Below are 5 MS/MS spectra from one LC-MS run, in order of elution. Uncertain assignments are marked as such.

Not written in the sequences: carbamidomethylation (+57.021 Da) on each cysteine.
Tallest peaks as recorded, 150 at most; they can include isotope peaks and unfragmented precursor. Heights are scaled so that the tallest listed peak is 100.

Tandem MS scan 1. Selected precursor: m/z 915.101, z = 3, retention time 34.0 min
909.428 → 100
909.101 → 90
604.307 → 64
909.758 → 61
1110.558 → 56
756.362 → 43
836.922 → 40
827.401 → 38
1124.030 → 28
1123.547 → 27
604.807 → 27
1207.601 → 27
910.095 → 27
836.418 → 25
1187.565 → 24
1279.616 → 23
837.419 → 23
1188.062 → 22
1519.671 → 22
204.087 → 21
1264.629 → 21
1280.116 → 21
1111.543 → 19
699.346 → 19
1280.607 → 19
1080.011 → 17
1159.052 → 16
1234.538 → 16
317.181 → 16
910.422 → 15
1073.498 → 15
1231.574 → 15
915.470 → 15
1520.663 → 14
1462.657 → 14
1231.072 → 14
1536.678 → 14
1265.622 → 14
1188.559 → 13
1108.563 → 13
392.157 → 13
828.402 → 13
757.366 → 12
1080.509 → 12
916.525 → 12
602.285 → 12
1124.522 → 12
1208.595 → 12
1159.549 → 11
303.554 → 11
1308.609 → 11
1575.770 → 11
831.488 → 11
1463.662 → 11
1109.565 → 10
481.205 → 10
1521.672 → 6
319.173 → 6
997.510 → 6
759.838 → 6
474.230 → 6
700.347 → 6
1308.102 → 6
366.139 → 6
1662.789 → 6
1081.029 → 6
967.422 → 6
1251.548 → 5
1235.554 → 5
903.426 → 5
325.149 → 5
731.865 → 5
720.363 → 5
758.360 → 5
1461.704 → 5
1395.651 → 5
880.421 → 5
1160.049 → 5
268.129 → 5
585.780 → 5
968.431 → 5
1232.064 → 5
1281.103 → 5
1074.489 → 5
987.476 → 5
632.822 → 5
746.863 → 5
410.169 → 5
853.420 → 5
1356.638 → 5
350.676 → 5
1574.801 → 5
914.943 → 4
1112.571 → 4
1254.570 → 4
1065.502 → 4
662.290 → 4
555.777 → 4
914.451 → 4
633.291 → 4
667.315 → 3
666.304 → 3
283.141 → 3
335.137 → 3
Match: QGPSGASGERGPP[+15.9949]GPMGPP[+15.9949]GLAGPPGESGR
Confidence: 70%
Alternatives: something unlisted (30%)
Fragment ions: 909.428 = p-H2O^3+ 13C | 909.101 = p-H2O^3+ | 604.307 = y13^2+ | 909.758 = p-H2O^3+ 13C2 | 1110.558 = y12 | 756.362 = y8 | 827.401 = y9 | 1123.547 = y24^2+ | 604.807 = y13^2+ 13C | 1207.601 = y13 | 910.095 = p-H2O^3+ 13C3 | 1187.565 = y26^2+ | 1279.616 = y28^2+ | 1188.062 = y26^2+ 13C | 1519.671 = b17-NH3 | 1264.629 = y14 | 1280.116 = y28^2+ 13C | 699.346 = y7 | 1280.607 = y28^2+ 13C2 | 1080.011 = y23^2+ | 1159.052 = y25^2+ | 1234.538 = b14-NH3 | 1231.574 = y27^2+ 13C | 1520.663 = b17-NH3 13C | 1462.657 = b16-NH3 | 1231.072 = y27^2+ | 1536.678 = b17 | 1265.622 = y14 13C | 1188.559 = y26^2+ 13C2 | 828.402 = y9 13C | 757.366 = y8 13C | 1080.509 = y23^2+ 13C | 602.285 = y6 | 1208.595 = y13 13C | 1159.549 = y25^2+ 13C | 1308.609 = y29^2+ 13C | 1463.662 = b16-NH3 13C | 481.205 = b6-NH3 | 1521.672 = b17-NH3 13C2 | 319.173 = y3 | 997.510 = y11 | 759.838 = b17-H2O^2+ | 700.347 = y7 13C | 1308.102 = y29^2+ | 1662.789 = y18 | 967.422 = b11-NH3 | 1251.548 = b14 | 325.149 = int(GPP[+15.9949]G) | 1395.651 = y15 | 880.421 = y19^2+ | 1160.049 = y25^2+ 13C2 | 268.129 = int(GPP[+15.9949]) | 968.431 = b11-NH3 13C | 1281.103 = y28^2+ 13C3 | 632.822 = y14^2+ | 746.863 = y16^2+ | 410.169 = b5-NH3 | 555.777 = y12^2+ | 666.304 = b15-NH3^2+ | 283.141 = b3

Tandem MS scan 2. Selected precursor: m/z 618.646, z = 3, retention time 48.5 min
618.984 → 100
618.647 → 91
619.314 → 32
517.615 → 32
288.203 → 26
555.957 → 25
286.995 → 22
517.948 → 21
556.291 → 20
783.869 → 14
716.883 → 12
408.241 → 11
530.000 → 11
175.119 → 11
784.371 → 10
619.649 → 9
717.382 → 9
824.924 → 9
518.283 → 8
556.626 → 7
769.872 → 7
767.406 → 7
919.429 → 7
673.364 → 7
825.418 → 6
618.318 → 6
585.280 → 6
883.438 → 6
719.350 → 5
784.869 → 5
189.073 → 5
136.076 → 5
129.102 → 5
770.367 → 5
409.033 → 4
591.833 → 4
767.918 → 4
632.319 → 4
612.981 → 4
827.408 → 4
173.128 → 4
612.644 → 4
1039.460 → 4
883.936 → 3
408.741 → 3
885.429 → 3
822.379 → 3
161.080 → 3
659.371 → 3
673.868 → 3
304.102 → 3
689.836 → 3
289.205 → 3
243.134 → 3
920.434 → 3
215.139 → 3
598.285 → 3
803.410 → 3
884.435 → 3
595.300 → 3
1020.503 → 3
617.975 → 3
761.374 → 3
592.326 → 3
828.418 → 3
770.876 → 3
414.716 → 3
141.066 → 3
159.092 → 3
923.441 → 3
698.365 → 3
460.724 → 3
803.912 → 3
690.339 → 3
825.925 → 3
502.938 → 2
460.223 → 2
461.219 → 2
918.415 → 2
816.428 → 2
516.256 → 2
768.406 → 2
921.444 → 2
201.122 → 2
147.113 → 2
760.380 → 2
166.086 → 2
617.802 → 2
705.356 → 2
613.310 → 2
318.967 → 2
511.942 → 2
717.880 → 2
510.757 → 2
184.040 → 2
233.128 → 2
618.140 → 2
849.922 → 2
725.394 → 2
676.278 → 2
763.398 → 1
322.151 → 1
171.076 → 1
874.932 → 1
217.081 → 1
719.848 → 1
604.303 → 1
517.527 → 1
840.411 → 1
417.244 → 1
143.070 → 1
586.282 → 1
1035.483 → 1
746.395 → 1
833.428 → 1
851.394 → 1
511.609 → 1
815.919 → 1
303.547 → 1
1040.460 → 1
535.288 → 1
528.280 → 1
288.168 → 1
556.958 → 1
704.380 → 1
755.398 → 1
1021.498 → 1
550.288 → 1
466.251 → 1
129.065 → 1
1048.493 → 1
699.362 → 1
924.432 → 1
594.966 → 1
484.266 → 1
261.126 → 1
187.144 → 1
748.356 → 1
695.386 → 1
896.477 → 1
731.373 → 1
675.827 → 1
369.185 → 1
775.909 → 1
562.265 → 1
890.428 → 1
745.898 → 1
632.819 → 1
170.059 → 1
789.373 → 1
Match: AN[+0.9840]DTSYIRDRIEEIR at M+2
Confidence: 90%
Matched intensity: 31% | Protein's organism: Homo sapiens | Order not fixed by the main ion series: A1-N2, S5-D9, I11-E12
Fragment ions: 517.615 = y12^3+ | 288.203 = y2 | 555.957 = y13^3+ | 517.948 = y12^3+ 13C | 556.291 = y13^3+ 13C | 716.883 = y11-NH3^2+ | 408.241 = y6^2+ | 175.119 = y1 | 717.382 = y11-NH3^2+ 13C | 824.924 = y13-NH3^2+ | 518.283 = y12^3+ 13C2 | 556.626 = y13^3+ 13C2 | 767.406 = y12-NH3^2+ | 673.364 = y10-NH3^2+ | 825.418 = y13-NH3^2+ 13C | 136.076 = immonium Y | 591.833 = y9-NH3^2+ | 408.741 = y6^2+ 13C | 659.371 = y5 | 673.868 = y10-NH3^2+ 13C | 289.205 = y2 13C | 617.975 = p^3+ | 825.925 = y13-NH3^2+ 13C2 | 717.880 = y11-NH3^2+ 13C2 | 725.394 = y11^2+ | 417.244 = y3 | 833.428 = y13^2+ | 535.288 = y8-NH3^2+ | 528.280 = y4-H2O | 556.958 = y13^3+ 13C3 | 775.909 = y12^2+

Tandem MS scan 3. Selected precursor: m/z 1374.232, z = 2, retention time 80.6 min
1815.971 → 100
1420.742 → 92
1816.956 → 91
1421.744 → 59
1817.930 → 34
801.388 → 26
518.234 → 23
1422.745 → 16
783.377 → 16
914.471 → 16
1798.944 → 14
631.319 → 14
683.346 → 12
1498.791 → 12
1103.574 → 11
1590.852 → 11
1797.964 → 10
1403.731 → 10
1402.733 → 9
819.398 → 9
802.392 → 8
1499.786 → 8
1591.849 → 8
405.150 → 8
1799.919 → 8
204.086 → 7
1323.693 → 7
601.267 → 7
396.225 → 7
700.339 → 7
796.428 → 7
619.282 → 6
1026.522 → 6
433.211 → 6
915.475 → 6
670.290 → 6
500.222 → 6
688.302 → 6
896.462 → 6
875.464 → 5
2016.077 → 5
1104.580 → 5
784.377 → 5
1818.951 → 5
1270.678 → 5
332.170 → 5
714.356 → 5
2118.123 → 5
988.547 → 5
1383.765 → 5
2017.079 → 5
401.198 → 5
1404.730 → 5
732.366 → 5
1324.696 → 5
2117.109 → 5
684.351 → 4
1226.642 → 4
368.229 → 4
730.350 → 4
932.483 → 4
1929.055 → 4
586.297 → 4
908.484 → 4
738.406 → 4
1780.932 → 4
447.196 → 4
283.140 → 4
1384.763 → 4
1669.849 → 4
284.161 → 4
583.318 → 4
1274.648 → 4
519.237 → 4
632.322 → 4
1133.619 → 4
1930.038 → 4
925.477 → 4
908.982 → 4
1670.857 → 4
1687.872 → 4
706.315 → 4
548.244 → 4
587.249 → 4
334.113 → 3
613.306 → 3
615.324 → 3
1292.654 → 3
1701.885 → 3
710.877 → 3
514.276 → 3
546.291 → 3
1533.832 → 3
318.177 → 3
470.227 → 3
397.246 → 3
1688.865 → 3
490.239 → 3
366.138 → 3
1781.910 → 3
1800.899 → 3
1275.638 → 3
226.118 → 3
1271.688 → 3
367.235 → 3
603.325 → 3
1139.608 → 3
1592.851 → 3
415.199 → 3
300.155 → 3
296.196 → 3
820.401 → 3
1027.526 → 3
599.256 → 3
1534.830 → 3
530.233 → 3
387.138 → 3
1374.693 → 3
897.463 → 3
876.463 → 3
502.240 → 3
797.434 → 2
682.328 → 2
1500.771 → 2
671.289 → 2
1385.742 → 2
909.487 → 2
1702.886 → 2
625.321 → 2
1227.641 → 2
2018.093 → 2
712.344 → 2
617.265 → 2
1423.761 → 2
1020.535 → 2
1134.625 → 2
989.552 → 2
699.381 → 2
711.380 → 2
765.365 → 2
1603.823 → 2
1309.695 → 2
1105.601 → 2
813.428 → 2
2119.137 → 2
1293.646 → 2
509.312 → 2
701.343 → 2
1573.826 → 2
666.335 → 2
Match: IADTNITSIPQGLPPSLTELHLDGNK at M+3
Confidence: 95%
Matched intensity: 45% | Protein's organism: Homo sapiens | Order not fixed by the main ion series: I1-D3, N5-I6, P10-Q11, G24-K26
Fragment ions: 1815.971 = y17 | 1420.742 = y13 | 1421.744 = y13 13C | 1422.745 = y13 13C2 | 1798.944 = y17-NH3 | 683.346 = y6 | 1590.852 = y15 | 1797.964 = y17-H2O | 1403.731 = y13-H2O 13C | 1402.733 = y13-H2O | 1591.849 = y15 13C | 1323.693 = y12 | 396.225 = int(IPQG) | 796.428 = y7 | 1026.522 = y9 | 433.211 = y4 | 2016.077 = y19 | 2118.123 = y20 13C | 2017.079 = y19 13C | 401.198 = b4 | 1404.730 = y13-H2O 13C2 | 1324.696 = y12 13C | 2117.109 = y20 | 684.351 = y6 13C | 1226.642 = y11 | 1929.055 = y18 | 908.484 = y17^2+ | 283.140 = int(PQG) | 925.477 = y8 | 908.982 = y17^2+ 13C | 710.877 = y13^2+ | 546.291 = y5 | 1533.832 = y14 | 318.177 = y3 | 226.118 = int(PQ) | 1139.608 = y10 | 1592.851 = y15 13C2 | 415.199 = y4-H2O | 300.155 = b3 | 1027.526 = y9 13C | 1534.830 = y14 13C | 797.434 = y7 13C | 909.487 = y17^2+ 13C2 | 625.321 = int(PPSLTE) | 1227.641 = y11 13C | 2018.093 = y19 13C2 | 712.344 = b7-NH3 | 711.380 = y13^2+ 13C | 2119.137 = y20 13C2 | 1573.826 = y15-NH3

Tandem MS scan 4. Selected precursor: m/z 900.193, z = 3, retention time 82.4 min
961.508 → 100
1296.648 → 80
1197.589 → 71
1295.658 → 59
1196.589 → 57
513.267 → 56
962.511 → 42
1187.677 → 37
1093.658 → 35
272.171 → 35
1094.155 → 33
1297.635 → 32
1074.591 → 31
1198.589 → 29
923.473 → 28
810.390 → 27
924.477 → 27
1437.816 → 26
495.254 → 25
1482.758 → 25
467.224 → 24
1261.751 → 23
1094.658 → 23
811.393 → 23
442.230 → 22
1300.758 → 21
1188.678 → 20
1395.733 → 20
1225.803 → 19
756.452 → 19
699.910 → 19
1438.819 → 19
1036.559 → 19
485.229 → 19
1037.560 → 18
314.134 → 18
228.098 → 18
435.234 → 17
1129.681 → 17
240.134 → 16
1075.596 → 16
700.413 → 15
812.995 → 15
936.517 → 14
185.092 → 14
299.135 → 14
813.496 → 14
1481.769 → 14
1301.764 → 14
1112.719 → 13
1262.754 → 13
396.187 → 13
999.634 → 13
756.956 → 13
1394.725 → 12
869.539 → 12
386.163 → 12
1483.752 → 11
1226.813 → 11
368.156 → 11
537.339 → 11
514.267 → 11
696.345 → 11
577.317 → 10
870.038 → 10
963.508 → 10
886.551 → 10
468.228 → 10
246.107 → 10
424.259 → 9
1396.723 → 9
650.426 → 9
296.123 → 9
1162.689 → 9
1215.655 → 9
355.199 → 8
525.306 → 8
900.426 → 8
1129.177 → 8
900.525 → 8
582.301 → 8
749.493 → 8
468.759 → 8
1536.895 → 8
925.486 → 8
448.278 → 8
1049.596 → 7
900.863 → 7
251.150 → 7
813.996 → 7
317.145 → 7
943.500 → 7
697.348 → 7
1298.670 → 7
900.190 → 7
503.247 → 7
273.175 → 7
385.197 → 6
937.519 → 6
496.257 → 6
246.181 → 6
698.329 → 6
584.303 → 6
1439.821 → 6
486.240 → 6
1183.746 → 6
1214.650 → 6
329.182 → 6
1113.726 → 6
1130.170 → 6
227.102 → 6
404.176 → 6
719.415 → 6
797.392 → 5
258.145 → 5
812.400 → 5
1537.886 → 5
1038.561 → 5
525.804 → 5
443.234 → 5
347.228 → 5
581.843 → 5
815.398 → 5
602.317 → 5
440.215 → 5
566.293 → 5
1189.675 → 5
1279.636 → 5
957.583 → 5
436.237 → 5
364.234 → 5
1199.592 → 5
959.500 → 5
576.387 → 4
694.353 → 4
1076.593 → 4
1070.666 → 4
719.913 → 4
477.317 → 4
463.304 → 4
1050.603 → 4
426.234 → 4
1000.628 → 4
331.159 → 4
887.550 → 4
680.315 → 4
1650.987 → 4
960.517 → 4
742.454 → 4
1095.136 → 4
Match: SPEKAPLGGVILVHLIIPGLN[+0.9840]ETTVK at M+2
Confidence: 90%
Matched intensity: 23% | Protein's organism: Homo sapiens | Order not fixed by the main ion series: S1-P2, P6-V10, P18-N21, V25-K26
Fragment ions: 513.267 = b5 | 495.254 = b5-H2O | 1261.751 = b13 | 442.230 = b4 | 756.452 = b15^2+ | 699.910 = b14^2+ | 314.134 = b3 | 700.413 = b14^2+ 13C | 812.995 = b16^2+ | 936.517 = b10 | 185.092 = b2 | 813.496 = b16^2+ 13C | 1262.754 = b13 13C | 756.956 = b15^2+ 13C | 869.539 = b17^2+ | 537.339 = int(PLGGVI) | 514.267 = b5 13C | 577.317 = y5 | 870.038 = b17^2+ 13C | 424.259 = int(PLGGV) | 296.123 = b3-H2O | 1162.689 = b12 | 355.199 = int(PEK) | 525.306 = b11^2+ | 468.759 = b10^2+ | 448.278 = y4 | 1049.596 = b11 | 813.996 = b16^2+ 13C2 | 937.519 = b10 13C | 496.257 = b5-H2O 13C | 246.181 = y2 | 329.182 = int(EKA) | 525.804 = b11^2+ 13C | 443.234 = b4 13C | 347.228 = y3 | 581.843 = b12^2+ | 364.234 = int(HLI) | 959.500 = y9 | 477.317 = int(HLII) | 463.304 = int(ILVH) | 1050.603 = b11 13C | 426.234 = int(PEKA)

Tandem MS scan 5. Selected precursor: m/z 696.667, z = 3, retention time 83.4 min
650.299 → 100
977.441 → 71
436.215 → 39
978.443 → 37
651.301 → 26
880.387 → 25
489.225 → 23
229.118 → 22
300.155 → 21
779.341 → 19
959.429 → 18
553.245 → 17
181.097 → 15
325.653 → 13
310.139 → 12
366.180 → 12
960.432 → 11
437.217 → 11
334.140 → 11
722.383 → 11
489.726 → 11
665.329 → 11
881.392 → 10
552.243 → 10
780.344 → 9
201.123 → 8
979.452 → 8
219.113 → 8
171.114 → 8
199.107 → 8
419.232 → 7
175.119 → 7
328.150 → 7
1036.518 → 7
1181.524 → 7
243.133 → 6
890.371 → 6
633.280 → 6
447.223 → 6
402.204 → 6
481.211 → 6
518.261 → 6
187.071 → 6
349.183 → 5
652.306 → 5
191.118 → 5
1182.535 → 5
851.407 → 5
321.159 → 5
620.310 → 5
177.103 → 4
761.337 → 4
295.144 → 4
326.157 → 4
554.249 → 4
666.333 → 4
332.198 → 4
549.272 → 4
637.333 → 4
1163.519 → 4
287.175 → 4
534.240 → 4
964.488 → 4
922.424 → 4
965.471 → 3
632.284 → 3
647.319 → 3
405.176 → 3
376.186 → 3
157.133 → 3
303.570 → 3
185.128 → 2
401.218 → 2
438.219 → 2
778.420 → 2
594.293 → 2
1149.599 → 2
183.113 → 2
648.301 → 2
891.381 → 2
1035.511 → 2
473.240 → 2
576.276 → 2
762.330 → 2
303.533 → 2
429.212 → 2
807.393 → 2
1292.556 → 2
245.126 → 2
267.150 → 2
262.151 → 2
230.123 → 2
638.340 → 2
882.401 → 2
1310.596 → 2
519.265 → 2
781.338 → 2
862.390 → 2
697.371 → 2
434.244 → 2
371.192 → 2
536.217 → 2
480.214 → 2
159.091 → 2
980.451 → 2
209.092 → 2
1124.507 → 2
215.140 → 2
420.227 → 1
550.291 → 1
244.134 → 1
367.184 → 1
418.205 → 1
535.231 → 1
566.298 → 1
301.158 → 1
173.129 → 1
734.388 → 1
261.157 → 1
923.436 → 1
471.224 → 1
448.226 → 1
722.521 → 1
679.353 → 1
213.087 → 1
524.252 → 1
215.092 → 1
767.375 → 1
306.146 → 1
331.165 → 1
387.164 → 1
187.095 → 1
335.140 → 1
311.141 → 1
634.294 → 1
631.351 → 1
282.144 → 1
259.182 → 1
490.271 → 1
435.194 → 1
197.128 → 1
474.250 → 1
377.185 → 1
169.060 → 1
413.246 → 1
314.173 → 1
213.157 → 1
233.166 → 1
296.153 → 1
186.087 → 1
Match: LDAFFALEGFPTEPN[+0.9840]SSSR at M+2
Confidence: 90%
Matched intensity: 27% | Protein's organism: Homo sapiens | Order not fixed by the main ion series: L1-D2, E8-E13, P14-N15
Fragment ions: 436.215 = y4 | 229.118 = b2 | 300.155 = b3 | 553.245 = y10-NH3^2+ | 310.139 = int(PTE-H2O) | 366.180 = int(AFF) | 437.217 = int(AFFA) | 334.140 = int(DAF) | 665.329 = b6 | 201.123 = a2 | 419.232 = a4 | 175.119 = y1 | 328.150 = int(PTE) | 447.223 = b4 | 481.211 = int(DAFF) | 349.183 = y3 | 666.333 = b6 13C | 332.198 = int(FAL) | 637.333 = a6 | 647.319 = b6-H2O | 438.219 = int(AFFA) 13C | 778.420 = b7 | 594.293 = b5 | 648.301 = y6 | 576.276 = b5-H2O | 429.212 = b4-H2O | 245.126 = y2-NH3 | 262.151 = y2 | 230.123 = b2 13C | 638.340 = a6 13C | 371.192 = int(ALEG) | 367.184 = int(AFF) 13C | 418.205 = y4-H2O | 566.298 = a5 | 301.158 = b3 13C | 448.226 = b4 13C | 335.140 = int(DAF) 13C | 311.141 = int(PTE-H2O) 13C | 282.144 = b3-H2O | 314.173 = int(ALE)

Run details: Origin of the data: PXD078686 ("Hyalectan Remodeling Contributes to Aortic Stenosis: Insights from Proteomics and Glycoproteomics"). In terms of species, the sample is from Homo sapiens. Conditions of this sample: material: aortic valve leaflet; extract: 4 M guanidine hydrochloride extract (core matrisome), deglycosylated. enzyme=trypsin. Fragment spectra were generated by HCD and measured on Q Exactive HF.